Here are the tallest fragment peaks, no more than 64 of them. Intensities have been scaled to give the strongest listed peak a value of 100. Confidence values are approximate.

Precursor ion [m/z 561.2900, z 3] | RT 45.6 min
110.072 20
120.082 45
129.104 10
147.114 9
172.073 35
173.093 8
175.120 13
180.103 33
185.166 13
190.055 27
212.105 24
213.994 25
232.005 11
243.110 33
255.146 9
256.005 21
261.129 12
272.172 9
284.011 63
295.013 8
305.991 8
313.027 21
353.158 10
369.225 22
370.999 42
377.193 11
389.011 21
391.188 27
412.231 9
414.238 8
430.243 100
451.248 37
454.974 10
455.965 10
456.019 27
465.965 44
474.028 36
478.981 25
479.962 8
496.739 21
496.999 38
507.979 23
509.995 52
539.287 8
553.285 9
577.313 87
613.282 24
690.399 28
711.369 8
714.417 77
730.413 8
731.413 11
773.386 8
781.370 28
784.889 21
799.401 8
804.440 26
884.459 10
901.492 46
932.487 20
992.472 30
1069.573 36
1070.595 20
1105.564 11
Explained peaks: immonium H 110.072, immonium F 120.082, y1 175.120, int(PN) 212.105, y2-17 255.146, b2 261.129, y2 272.172, int(TNH) 353.158, b7^2+ 391.188, y4-18 412.231, y4 430.243, y8^2+ 451.248, b9^2+ 496.739, b10^2+ 553.285, y5 577.313, b5 613.282, y6 690.399, y13^2+ 711.369, b7 781.370, y14^2+ 784.889, y7 804.440, y8-17 884.459, y8 901.492, b9 992.472, y10 1069.573, b10 1105.564
Possible sequences:
#1 LM(ox)TNHPAPNLFGTPR (secure)
Calculated monoisotopic mass: 1680.8406 Da | Source protein: DNA polymerase epsilon subunit 2 (POLE2, P56282) | Neutral mass: 1680.848 Da | Stretches of unproven order: T3-H5, P6-A7, G12-T13

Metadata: In terms of species, the sample is from Homo sapiens. MS2 fragmentation method: HCD.